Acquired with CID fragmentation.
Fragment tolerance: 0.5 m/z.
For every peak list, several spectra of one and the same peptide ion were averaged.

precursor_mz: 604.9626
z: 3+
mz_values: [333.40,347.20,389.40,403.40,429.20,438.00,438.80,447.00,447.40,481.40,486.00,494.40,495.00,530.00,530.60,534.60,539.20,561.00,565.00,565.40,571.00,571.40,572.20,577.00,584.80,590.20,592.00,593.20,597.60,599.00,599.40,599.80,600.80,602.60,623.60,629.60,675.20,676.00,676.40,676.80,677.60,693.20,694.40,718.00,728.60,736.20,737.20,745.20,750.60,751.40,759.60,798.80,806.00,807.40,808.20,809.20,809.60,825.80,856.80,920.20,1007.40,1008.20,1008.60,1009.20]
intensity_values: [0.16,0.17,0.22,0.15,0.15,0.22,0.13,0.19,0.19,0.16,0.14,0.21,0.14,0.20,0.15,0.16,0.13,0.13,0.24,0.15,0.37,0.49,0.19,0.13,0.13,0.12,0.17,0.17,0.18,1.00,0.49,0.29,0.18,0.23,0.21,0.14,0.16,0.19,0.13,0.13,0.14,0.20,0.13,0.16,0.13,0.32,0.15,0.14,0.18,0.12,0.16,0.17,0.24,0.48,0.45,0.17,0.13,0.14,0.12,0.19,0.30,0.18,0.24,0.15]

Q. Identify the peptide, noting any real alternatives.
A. TPDNQHLSIAC[Carbamidomethyl]NIAMK
Assignment confidence: confident

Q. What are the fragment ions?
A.
mz,ion
736.20,y6
807.40,y7
1007.40,y9
561.00,y10(2+)
750.60,y13(2+)
571.40,y15(3+)
347.20,b6(2+)
447.40,b8(2+)
675.20,b6-18
693.20,b6 or y12(2+)
599.00,precursor-18(3+)
737.20,y6+i

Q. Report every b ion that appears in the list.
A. b6 and b8.

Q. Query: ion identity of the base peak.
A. The m/z 599.00 peak is precursor-18(3+), meaning the whole peptide after loss of water.

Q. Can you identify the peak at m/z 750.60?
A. m/z 750.60 represents y13(2+), namely the last 13 residues (NQHLSIACNIAMK), charge 2+.